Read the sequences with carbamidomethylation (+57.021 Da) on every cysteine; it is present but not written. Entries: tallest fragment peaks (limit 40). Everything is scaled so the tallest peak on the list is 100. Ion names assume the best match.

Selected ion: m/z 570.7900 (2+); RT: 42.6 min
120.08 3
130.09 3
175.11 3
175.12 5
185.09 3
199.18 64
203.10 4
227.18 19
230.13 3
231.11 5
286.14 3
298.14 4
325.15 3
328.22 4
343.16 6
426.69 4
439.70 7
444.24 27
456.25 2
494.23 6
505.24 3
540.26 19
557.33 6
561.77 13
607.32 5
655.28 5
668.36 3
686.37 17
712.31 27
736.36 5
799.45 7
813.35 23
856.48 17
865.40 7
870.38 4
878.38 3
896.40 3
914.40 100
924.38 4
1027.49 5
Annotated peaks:
175.12 → y1+ +R
540.26 → y4+ +FMS
655.28 → y5+ +D
712.31 → y6+ +G
813.35 → y7+ +T
914.40 → y8+ +T
1027.49 → y9+ +I
227.18 → b2+ +LI
328.22 → b3+ +T
896.40 → y8-H2O+
505.24 → y9-H2O++
199.18 → a2+
175.11 → internal-TT-CO
185.09 → internal-TT-H2O
203.10 → internal-TT
120.08 → imm(F)
Interpretation: LITTGDFMSR
Certainty: 0.99
Modified residues: none
Elemental formula: C49H81N13O16S
Theoretical neutral mass: 1139.5645 Da
Explained intensity: 64%
Backbone bonds with an ion: 7 of 9
Taxon: Homo sapiens
Neutral mass: 1139.565 Da

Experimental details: Taxon: Homo sapiens. Frag. method: HCD.